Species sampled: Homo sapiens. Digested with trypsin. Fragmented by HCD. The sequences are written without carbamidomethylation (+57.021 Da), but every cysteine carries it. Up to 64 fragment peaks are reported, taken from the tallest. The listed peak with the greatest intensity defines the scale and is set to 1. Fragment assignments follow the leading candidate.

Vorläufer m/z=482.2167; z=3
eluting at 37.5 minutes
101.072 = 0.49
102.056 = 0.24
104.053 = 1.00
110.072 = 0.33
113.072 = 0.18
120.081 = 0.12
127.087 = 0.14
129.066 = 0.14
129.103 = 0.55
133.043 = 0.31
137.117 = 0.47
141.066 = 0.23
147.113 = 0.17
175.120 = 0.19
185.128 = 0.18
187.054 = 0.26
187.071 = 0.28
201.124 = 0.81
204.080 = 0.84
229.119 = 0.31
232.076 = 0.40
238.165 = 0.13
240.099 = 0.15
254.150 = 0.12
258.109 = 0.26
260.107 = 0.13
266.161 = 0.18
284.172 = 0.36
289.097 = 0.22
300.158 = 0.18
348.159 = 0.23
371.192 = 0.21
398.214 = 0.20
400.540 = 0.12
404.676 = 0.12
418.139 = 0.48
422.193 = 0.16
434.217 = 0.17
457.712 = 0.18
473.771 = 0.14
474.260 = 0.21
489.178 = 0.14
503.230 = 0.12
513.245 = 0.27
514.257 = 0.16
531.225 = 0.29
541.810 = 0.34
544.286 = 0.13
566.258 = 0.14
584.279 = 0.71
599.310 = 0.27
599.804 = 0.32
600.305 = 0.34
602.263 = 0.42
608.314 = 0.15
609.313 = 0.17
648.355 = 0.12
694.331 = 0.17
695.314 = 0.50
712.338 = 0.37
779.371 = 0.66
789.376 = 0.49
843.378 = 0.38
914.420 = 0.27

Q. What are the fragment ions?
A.
* 147.113 = y1
* 284.172 = y2
* 398.214 = y3
* 513.245 = y4
* 584.279 = y5
* 712.338 = y6
* 843.378 = y7
* 422.193 = y7++
* 914.420 = y8
* 457.712 = y8++
* 514.257 = y9++
* 232.076 = b2
* 289.097 = b3
* 418.139 = b4
* 531.225 = b5
* 602.263 = b6
* 129.103 = y1-H2O
* 266.161 = y2-H2O
* 695.314 = y6-NH3
* 348.159 = y6-NH3++
* 133.043 = a1
* 204.080 = a2
* 503.230 = a5
* 129.066 = int. AG
* 185.128 = int. IA
* 187.071 = int. GE
* 240.099 = int. AGE-H2O
* 258.109 = int. AGE
* 260.107 = int. MQ
* 300.158 = int. GEI
* 371.192 = int. AGEI
* 101.072 = imm Q
* 102.056 = imm E
* 104.053 = imm M
* 110.072 = imm H

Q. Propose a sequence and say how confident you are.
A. CAGEIAMQAN(+0.98)NHK - 0.85; CAGEIAMQANN(+0.98)HK - 0.10
Same sequence; the site is what is uncertain.

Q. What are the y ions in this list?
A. y1, y2, y3, y4, y5, y6, y7, y8 and y9.

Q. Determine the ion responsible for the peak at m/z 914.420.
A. At m/z 914.420: y8, corresponding to the last 8 residues (AMQANNHK), charge 1+.